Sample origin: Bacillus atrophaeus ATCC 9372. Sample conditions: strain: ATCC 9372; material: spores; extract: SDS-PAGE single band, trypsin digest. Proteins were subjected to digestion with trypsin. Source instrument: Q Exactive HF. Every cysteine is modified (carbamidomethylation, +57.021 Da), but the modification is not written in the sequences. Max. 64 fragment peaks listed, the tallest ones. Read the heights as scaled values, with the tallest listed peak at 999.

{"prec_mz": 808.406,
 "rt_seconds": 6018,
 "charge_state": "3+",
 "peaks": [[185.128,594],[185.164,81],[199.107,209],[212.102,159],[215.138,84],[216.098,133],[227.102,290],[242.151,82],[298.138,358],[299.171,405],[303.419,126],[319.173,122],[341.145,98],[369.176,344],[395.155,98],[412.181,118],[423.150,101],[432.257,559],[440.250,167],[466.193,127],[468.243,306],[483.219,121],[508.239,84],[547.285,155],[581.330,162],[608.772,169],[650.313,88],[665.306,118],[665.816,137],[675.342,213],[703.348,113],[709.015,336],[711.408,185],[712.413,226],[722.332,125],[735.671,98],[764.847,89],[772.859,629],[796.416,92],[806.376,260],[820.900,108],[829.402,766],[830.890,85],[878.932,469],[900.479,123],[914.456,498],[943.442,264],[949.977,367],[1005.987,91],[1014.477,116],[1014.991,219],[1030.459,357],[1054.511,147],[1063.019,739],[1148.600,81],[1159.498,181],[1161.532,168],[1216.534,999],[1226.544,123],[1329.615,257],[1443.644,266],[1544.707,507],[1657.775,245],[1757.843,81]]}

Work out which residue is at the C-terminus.
Residue: arginine (R).

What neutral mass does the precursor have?
The expression (m/z − 1.00728) × 3 evaluates to 2422.196 Da.

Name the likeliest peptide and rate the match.
LANPEAAVITNIGESHMQDLGSR [99%]

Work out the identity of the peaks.
m/z 185.13: b2
m/z 199.11: internal PE-CO
m/z 212.10: internal NP
m/z 215.14: internal IT
m/z 216.10: internal TN
m/z 227.10: internal PE
m/z 242.15: internal AAV
m/z 298.14: internal PEA
m/z 299.17: b3
m/z 319.17: y3
m/z 341.15: internal NPE
m/z 369.18: internal PEAA
m/z 412.18: internal ANPE
m/z 432.26: y4
m/z 468.24: internal PEAAV
m/z 508.24: b5-NH3
m/z 547.29: y5
m/z 581.33: internal PEAAVI
m/z 608.77: y11++
m/z 650.31: b7-NH3
m/z 665.31: y12++
m/z 675.34: y6
m/z 709.02: y20+++
m/z 722.33: y13++
m/z 772.86: y14++
m/z 806.38: y7
m/z 820.90: y15-NH3++
m/z 829.40: y15++
m/z 878.93: y16++
m/z 914.46: y17++
m/z 943.44: y8
m/z 949.98: y18++
m/z 1005.99: y19-NH3++
m/z 1014.48: y19++
m/z 1030.46: y9
m/z 1054.51: y20-NH3++
m/z 1063.02: y20++
m/z 1159.50: y10
m/z 1216.53: y11
m/z 1329.62: y12
m/z 1443.64: y13
m/z 1544.71: y14
m/z 1657.78: y15